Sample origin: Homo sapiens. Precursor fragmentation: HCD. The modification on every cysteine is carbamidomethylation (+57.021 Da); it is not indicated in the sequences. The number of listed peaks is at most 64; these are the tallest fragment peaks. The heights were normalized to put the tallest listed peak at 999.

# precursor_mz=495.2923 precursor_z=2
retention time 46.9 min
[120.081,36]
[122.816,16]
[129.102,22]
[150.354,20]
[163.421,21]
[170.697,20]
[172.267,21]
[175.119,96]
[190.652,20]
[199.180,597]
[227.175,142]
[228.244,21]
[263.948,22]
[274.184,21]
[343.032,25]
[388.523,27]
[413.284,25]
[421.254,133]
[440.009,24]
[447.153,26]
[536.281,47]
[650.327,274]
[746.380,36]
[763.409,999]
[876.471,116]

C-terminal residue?
Arginine, symbol R.

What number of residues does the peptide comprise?
8 amino acid residues.

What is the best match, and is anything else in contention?
- LILNDFVR	almost certain

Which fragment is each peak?
imm. F at 120.081, y1 at 175.119, a2 at 199.180, b2 at 227.175, y2 at 274.184, y3 at 421.254, y4 at 536.281, y5 at 650.327, y6-NH3 at 746.380, y6 at 763.409

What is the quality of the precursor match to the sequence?
Since the calculated m/z is 495.2926, the error works out to -0.5 ppm.

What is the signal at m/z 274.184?
Ion y2 is the peak at m/z 274.184: the last 2 residues (VR), charge 1+.

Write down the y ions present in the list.
y1, y2, y3, y4, y5 and y6.